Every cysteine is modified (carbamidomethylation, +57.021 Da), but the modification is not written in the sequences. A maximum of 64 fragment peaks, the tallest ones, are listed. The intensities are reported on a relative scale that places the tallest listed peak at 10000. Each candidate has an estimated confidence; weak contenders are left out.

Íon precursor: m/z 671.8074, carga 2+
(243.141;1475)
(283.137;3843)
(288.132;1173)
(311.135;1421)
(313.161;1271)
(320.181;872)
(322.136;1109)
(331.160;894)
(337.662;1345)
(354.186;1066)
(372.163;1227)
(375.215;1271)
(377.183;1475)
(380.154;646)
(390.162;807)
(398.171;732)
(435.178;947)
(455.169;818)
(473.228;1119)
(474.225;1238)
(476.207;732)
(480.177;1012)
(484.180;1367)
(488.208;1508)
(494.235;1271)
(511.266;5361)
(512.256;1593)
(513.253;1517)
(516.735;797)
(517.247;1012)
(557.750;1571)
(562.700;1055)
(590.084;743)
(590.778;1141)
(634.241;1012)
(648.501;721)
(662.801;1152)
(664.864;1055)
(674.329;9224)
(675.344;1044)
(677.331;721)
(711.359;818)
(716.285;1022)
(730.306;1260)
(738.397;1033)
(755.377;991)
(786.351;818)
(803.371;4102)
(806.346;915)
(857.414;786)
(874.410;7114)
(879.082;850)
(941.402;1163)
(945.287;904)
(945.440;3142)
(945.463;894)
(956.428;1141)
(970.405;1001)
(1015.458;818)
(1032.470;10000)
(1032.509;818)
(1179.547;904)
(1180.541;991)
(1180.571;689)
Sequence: YFSAAEYHAQR
Probability: 99%
Next best: none found
Modified residues: none | Formula: C61H83N17O18 | Calculated monoisotopic mass: 1341.6102 Da | Share of listed intensity explained: 52% | Bonds covered: 7 of 10 | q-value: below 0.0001 | Neutral mass: 1341.600 Da | Order not fixed by the main ion series: H8-R11
Fragment ions:
mz,ion
283.137,a2
311.135,b2
372.163,int YHA
380.154,b3-H2O
398.171,b3
473.228,y8++
476.207,b8-H2O++
494.235,y4-NH3
511.266,y4
516.735,y9++
662.801,p-H2O++
674.329,y5
786.351,y6-NH3
803.371,y6
874.410,y7
945.463,y8
1015.458,y9-NH3
1032.470,y9
1179.547,y10
1180.541,y10 isotope

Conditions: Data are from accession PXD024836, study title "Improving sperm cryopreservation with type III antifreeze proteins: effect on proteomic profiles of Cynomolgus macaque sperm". Sample conditions: organism: Macaca fascicularis; material: sperm. Digestion: trypsin. Analysis was carried out on timsTOF Pro.